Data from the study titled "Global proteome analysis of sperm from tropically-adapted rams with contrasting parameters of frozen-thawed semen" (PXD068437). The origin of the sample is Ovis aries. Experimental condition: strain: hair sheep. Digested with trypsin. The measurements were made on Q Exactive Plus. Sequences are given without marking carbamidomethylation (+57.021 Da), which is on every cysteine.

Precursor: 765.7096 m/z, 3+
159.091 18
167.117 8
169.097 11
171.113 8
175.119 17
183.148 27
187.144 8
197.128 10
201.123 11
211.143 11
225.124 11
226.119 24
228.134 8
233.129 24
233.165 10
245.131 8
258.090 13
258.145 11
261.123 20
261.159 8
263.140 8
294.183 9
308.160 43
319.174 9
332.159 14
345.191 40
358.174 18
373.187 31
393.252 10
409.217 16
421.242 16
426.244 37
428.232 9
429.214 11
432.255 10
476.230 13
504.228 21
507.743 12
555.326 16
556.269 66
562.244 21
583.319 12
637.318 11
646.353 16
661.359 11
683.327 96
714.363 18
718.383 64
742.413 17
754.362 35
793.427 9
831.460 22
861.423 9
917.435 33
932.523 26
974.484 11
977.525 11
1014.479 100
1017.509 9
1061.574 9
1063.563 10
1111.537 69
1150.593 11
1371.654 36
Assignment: [Gln->pyro-Glu]-QVPLPAGFMPYPPYAPCPPGR - 99%
Modifications: cyclisation to pyroglutamate on the N-terminus; Chemical formula: C109H155N25O26S2; Calculated mass: 2294.1017 Da; Bond coverage: 12 of 20
Fragment ions: 175.119 y(1); 426.244 y(4); 683.327 y(6); 754.362 y(7); 917.435 y(8); 1014.479 y(9); 507.743 y(9)^2+; 1111.537 y(10); 556.269 y(10)^2+; 1371.654 y(12); 308.160 b(3); 421.242 b(4); 646.353 b(7); 793.427 b(8); 409.217 y(4)-NH3; 169.097 internal-PA; 183.148 internal-PL-CO; 197.128 internal-VP; 211.143 internal-PL; 226.119 internal-PAG; 233.129 internal-PY-CO; 258.090 internal-PC; 261.123 internal-PY; 332.159 internal-PYA; 358.174 internal-PYP; 373.187 internal-PAGF; 429.214 internal-PPYA; 504.228 internal-PAGFM; 583.319 internal-PLPAGF